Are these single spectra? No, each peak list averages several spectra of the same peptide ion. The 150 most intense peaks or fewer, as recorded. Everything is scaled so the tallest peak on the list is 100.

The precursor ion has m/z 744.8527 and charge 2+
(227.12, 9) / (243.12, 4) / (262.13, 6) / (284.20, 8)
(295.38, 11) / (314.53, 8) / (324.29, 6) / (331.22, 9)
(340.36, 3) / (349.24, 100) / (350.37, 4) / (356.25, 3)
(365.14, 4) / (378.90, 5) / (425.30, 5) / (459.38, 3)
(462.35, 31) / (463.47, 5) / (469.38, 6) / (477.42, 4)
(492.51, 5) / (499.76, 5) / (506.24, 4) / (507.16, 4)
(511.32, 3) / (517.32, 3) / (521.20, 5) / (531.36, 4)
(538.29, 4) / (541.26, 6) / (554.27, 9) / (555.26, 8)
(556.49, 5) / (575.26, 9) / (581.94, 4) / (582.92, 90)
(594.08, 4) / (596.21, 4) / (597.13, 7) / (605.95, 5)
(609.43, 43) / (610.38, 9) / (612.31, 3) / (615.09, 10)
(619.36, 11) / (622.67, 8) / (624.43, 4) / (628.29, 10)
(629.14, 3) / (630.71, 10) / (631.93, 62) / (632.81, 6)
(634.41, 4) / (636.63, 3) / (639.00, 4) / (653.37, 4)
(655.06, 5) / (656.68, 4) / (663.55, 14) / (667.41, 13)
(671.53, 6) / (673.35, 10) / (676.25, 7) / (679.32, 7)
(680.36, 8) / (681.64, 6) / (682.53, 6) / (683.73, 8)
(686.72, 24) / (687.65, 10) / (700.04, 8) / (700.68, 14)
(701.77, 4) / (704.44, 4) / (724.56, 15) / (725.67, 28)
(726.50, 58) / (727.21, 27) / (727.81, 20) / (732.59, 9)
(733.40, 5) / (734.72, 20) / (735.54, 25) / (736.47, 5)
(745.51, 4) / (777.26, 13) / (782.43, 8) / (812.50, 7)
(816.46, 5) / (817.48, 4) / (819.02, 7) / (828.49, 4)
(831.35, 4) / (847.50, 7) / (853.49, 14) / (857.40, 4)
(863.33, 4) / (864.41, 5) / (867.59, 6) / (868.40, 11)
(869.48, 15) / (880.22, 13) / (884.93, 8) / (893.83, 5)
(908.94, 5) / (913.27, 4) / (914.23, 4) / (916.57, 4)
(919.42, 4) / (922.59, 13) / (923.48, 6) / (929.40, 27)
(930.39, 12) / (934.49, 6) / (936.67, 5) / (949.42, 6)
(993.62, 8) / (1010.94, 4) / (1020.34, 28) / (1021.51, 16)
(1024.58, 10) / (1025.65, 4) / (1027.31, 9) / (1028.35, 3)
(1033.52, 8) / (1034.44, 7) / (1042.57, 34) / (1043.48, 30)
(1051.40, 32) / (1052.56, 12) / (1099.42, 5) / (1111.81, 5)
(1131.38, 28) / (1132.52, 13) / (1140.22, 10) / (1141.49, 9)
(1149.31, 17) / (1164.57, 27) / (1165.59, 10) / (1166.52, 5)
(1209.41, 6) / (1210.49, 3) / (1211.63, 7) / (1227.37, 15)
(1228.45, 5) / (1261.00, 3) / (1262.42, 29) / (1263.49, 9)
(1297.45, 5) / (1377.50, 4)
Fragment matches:
- 227.12: b2+
- 262.13: y2+
- 331.22: y3-H2O+
- 340.36: b3+
- 349.24: y3+
- 350.37: y3+ iso1
- 462.35: y4+
- 463.47: y4+ iso1
- 469.38: b4+
- 538.29: b5-H3PO4+
- 575.26: y9++
- 582.92: y10-H3PO4++
- 609.43: y5+
- 610.38: y5+ iso1
- 631.93: y10++
- 667.41: b6-H3PO4+
- 724.56: y6+
- 782.43: b7-H3PO4+
- 853.49: y7+
- 880.22: b7+
- 922.59: y8-H3PO4+
- 923.48: y8-H3PO4+ iso1
- 929.40: b8-H3PO4+
- 930.39: b8-H3PO4+ iso1
- 1020.34: y8+
- 1021.51: y8+ iso1
- 1027.31: b8+
- 1028.35: b8+ iso1
- 1042.57: b9-H3PO4+
- 1051.40: y9-H3PO4+
- 1052.56: y9-H3PO4+ iso1
- 1131.38: y9-H2O+
- 1132.52: y9-H2O+ iso1
- 1149.31: y9+
- 1164.57: y10-H3PO4+
- 1165.59: y10-H3PO4+ iso1
- 1227.37: b10+
- 1228.45: b10+ iso1
- 1262.42: y10+
- 1263.49: y10+ iso1
Hits: {"ILIES(+79.97)EDFISSR": "secure"}
PTMs: phosphorylation on S5 | Molecular formula: C62H102N15O25P | Theoretical neutral mass: 1487.6909 Da | Backbone bonds with an ion: 9 of 11 | Residues whose order the peaks leave open: S11-R12

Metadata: The sample originates from Plasmodium falciparum. Fragment ions were generated by CID. Fragment tolerance: 0.5 m/z.